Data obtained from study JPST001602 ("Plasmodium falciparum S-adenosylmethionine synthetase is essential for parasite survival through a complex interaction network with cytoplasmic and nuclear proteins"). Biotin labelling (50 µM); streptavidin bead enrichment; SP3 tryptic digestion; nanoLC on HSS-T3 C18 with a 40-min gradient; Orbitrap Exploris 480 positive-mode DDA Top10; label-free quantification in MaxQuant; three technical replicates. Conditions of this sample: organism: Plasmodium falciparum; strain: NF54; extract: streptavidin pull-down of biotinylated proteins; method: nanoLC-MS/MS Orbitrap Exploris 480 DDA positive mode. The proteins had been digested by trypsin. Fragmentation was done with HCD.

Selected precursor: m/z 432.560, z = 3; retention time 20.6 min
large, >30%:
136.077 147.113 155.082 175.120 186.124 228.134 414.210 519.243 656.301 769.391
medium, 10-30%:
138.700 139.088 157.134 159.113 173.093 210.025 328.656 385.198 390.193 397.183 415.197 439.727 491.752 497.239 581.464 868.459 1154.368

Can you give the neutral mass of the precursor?
With 1.00728 as the proton mass, (m/z − 1.00728) × 3 = 1294.658 Da.

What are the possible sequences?
EALNVLHENEK
Assignment confidence: high

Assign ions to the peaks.
- y1, 147.11
- a2, 173.09
- y5++, 328.66
- y6++, 385.20
- y3, 390.19
- y8++, 491.75
- y4, 519.24
- y5, 656.30
- y6, 769.39
- y7, 868.46

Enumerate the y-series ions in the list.
y1, y3, y4, y5, y6, y7 and y8.